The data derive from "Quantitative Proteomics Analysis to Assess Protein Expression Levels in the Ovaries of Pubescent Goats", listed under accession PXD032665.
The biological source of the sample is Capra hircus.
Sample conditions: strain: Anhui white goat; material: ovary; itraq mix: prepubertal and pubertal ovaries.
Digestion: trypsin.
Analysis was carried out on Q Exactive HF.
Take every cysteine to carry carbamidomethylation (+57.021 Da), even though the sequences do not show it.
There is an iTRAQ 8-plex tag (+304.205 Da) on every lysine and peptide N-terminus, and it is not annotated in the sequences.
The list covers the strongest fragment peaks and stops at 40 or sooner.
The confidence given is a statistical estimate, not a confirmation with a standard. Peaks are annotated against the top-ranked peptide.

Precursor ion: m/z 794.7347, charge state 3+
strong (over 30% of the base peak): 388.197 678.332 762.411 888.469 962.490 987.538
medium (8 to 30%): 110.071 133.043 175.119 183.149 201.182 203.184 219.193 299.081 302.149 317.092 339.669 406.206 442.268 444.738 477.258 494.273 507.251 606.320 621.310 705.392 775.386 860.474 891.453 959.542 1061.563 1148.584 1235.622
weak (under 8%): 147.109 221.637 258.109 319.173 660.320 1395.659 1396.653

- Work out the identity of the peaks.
  y1 = 175.119, y3 = 319.173, y4 = 406.206, y5 = 507.251, y6 = 606.320, y7 = 705.392, y8 = 762.411, y9 = 891.453, y10 = 962.490, y11 = 1061.563, y12 = 1148.584, y13 = 1235.622, y14 = 1395.659, b2 = 477.258, b4 = 621.310, b5 = 678.332, b6 = 775.386, b7 = 888.469, b8 = 987.538, y3-17 = 302.149, y4-18 = 388.197, b5-18 = 660.320, a7 = 860.474, a8 = 959.542, internal AEG = 258.109, immonium C(cam) = 133.043, y14 iso1 = 1396.653

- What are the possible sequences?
  - GDSGGPLVCSSVAEGVVTSGSR (near certain, 99%)

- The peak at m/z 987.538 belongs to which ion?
  Peak at m/z 987.538, assigned b8: the first 8 residues (GDSGGPLV), charge 1+.

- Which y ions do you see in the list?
  y1, y3, y4, y5, y6, y7, y8, y9, y10, y11, y12, y13 and y14.

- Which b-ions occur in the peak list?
  b2, b4, b5, b6, b7 and b8.

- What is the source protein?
  Complement factor D (CFD, A0A8C2S3H8), residues 213 to 234.